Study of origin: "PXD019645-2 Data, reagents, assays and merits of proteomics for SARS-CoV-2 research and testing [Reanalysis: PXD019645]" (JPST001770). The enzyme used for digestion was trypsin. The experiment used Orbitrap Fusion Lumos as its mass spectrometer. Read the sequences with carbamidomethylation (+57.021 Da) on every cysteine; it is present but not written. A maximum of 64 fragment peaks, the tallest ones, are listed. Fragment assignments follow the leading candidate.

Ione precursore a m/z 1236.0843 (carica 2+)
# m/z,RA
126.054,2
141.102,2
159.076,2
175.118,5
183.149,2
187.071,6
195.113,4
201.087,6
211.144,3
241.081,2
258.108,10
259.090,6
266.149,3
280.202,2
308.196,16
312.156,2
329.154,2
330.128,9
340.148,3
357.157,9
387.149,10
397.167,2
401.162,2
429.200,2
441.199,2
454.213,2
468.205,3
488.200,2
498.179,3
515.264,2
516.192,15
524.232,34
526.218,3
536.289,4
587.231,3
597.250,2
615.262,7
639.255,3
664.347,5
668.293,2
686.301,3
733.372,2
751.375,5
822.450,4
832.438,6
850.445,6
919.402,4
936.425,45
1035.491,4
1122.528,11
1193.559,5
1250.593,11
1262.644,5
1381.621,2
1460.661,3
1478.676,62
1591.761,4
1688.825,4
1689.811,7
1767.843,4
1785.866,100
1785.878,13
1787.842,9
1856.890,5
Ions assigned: 175.118 = y1, 524.232 = y4, 639.255 = y5, 936.425 = y8, 1035.491 = y9, 1122.528 = y10, 1193.559 = y11, 1250.593 = y12, 1381.621 = y13, 1478.676 = y14, 1591.761 = y15, 1688.825 = y16, 1785.866 = y17, 1856.890 = y18, 187.071 = b2, 258.108 = b3, 387.149 = b4, 516.192 = b5, 615.262 = b6, 686.301 = b7, 919.402 = y8-NH3, 1460.661 = y14-H2O, 1767.843 = y17-H2O, 498.179 = b5-H2O, 597.250 = b6-H2O, 668.293 = b7-H2O, 159.076 = a2, 488.200 = a5, 183.149 = int PL-CO, 195.113 = int PP, 201.087 = int AE, 211.144 = int PL, 241.081 = int EE-H2O, 259.090 = int EE, 266.149 = int APP, 308.196 = int PPL, 330.128 = int AEE, 357.157 = int PMGA, 401.162 = int AAEE, 429.200 = int AEEV, 536.289 = int PPLPM
Peptide call: DAAEEVAPPLPMGASVPSIDSMMR 99%
PTMs: none
Molecular formula: C104H171N27O36S3
Explained intensity: 82%
Bond coverage: 18 of 23
Precursor neutral mass: 2470.154 Da
Order not shown by the fragments: D1-A2, P17-I19, S21-M23